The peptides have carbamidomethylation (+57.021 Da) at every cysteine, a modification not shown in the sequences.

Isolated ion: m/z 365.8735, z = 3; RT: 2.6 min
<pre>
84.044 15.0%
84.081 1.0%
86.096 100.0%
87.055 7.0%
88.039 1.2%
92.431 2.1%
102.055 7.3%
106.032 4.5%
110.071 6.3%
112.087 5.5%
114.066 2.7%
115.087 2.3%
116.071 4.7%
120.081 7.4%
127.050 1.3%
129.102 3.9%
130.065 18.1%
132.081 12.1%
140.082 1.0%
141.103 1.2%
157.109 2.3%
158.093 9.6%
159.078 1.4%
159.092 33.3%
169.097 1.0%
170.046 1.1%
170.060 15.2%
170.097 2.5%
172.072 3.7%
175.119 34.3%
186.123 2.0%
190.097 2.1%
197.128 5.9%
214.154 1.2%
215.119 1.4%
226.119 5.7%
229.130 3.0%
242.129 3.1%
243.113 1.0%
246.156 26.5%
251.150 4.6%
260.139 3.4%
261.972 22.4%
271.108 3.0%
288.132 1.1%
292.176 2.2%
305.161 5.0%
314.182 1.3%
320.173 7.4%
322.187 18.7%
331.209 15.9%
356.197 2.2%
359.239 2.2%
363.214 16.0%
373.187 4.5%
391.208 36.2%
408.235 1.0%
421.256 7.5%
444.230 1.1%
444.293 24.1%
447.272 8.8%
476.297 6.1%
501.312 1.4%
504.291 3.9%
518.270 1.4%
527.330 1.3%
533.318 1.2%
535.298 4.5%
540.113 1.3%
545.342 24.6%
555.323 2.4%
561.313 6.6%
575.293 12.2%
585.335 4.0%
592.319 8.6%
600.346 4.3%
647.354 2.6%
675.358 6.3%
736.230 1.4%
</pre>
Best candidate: RYAIGNVFR (prob. 99%)
Formula: C50H78N16O12
Matched intensity: 49%
Protein's organism: Helicobacter pylori
Neutral mass: 1094.599 Da
Peak assignments:
| m/z | ion |
|---|---|
| 86.10 | imm(L/I) |
| 87.06 | imm(N) |
| 112.09 | imm(R-NH3) |
| 120.08 | imm(F) |
| 157.11 | y1-H2O |
| 158.09 | y1-NH3 |
| 172.07 | GN internal |
| 175.12 | y1 |
| 292.18 | a2 |
| 305.16 | y2-NH3 |
| 320.17 | b2 |
| 322.19 | y2 |
| 363.21 | a3 |
| 391.21 | b3 |
| 421.26 | y3 |
| 476.30 | a4 |
| 504.29 | b4 |
| 518.27 | y4-NH3 |
| 533.32 | a5 |
| 535.30 | y4 |
| 561.31 | b5 |
| 575.29 | y5-NH3 |
| 592.32 | y5 |
| 675.36 | b6 |

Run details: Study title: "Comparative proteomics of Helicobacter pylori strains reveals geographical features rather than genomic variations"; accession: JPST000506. Sample conditions: organism: Helicobacter pylori. Cleaved with trypsin.